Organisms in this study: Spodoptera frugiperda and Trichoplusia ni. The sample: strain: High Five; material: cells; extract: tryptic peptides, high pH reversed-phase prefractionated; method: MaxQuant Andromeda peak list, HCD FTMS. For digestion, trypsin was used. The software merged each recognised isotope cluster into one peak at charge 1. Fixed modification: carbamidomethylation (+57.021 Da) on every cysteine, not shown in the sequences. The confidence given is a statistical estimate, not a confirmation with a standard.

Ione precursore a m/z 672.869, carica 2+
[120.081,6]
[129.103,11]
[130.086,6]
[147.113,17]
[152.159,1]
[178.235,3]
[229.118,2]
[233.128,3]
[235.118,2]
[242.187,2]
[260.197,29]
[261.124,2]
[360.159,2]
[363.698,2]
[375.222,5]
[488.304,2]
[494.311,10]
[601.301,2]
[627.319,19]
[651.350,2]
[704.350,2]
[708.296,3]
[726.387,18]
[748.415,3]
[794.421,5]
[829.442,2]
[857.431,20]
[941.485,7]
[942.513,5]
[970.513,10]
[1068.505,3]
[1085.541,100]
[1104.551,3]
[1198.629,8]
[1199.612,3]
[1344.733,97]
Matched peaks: y1 at 147.113, y2 at 260.197, y3 at 375.222, y4 at 488.304, b6 at 627.319, b7 at 726.387, b7 2+ at 363.698, b8 at 857.431, b9 at 970.513, b10 at 1085.541, b11 at 1198.629, y1-H2O at 129.103, y1-NH3 at 130.086, y2-H2O at 242.187, b10-NH3 at 1068.505, a9 at 942.513, p at 1344.733, internal LD at 229.118, internal MLD at 360.159
Candidates:
1. RGVAQDVMLDIK: 99%
Modified residues: none
Backbone bonds with an ion: 6 of 11
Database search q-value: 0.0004
From protein: Transmembrane emp24 domain-containing protein bai isoform X1 (LOC113492483, A0A7E5VBT6)
Residues: 102-113
Residues whose order the peaks leave open: R1-D6